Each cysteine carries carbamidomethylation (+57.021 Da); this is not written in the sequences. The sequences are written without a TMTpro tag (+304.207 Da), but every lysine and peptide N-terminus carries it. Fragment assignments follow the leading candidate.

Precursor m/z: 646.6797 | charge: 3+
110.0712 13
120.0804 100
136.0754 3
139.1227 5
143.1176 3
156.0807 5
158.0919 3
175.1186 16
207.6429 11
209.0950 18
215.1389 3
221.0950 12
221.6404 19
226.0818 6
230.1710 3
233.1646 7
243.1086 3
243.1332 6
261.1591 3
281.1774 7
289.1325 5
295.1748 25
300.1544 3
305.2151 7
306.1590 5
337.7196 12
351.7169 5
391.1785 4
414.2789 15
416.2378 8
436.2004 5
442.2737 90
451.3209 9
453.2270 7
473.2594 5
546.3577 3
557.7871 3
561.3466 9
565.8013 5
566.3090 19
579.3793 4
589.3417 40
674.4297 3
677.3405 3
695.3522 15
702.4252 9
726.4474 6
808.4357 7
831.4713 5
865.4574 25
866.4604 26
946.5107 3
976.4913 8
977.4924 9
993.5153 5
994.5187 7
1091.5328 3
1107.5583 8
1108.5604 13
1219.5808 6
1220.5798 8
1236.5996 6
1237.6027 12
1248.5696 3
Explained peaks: imm(F) (120.0804), b1 (442.2737), b2 (589.3417), y7 13C (866.4604), b2 2+ (295.1748), y7 (865.4574), b1 2+ (221.6404), y4 (566.3090), y1 (175.1186), a1 (414.2789), y5 (695.3522), imm(H) (110.0712), a2 (561.3466), b3 (702.4252), y8-NH3 13C (977.4924), y8-NH3 (976.4913), y9 (1107.5583), y10-NH3 13C (1220.5798), b4 2+ (416.2378), y3 (453.2270), tag ion (305.2151), int FI-CO (233.1646), y6 (808.4357), y8 13C (994.5187), y10-NH3 (1219.5808), y10 (1236.5996), int IE (243.1332), y8 (993.5153), y2-NH3 (289.1325), b5 2+ (473.2594), b7 2+ (565.8013), b3 2+ (351.7169), y3-NH3 (436.2004), b4 (831.4713), y2 (306.1590), a3 (674.4297), int GLE (300.1544), int NQ (243.1086), y1-NH3 (158.0919), int FI (261.1591), int IE-CO (215.1389), y5-H2O (677.3405)
Plausible peptides:
#1 HFIENQGLELFMR: high
PTMs: only the fixed ones
Chemical formula: C82[13C]7H137N21[15N]2O23S
Calculated mass: 1937.0154 Da
Mass error: +1.0 ppm
Matched intensity: 80%
Bond coverage: 12 of 12
Source protein: Protein zyg-11 homolog B (ZYG11B, Q9C0D3)
Measured neutral mass: 1937.017 Da
Order not shown by the fragments: none

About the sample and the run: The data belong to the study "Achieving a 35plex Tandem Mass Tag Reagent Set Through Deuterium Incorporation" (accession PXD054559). Organism: Homo sapiens. Proteolytic enzyme: trypsin. Fragmented using HCD.